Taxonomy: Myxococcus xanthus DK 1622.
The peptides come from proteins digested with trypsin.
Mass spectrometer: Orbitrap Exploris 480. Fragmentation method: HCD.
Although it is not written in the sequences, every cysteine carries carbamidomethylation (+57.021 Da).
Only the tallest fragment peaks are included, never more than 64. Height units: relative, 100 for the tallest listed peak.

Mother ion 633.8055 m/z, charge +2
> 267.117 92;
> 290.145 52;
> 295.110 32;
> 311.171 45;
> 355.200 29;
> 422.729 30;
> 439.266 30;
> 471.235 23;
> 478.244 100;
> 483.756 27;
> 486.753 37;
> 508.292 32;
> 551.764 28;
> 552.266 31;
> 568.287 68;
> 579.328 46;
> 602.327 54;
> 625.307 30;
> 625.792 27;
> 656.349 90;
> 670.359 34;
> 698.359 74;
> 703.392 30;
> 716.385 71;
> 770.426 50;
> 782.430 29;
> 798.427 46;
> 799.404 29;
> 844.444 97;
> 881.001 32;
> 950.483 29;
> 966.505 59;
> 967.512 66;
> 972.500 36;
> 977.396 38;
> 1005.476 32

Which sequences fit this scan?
{"MYQGAHAAYVR": "99%"}

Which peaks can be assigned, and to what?
y9-NH3^2	478.244
y8	844.444
a2	267.117
y6	716.385
y10^2	568.287
y5	579.328
y9^2	486.753
y9	972.500
b2	295.110
y4	508.292
y8^2	422.729

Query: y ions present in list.
y4, y5, y6, y8, y9 and y10.

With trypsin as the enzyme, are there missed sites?
Count: 0.

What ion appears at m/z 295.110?
m/z 295.110 is assigned as b2, that is, the first 2 residues (MY), charge 1+.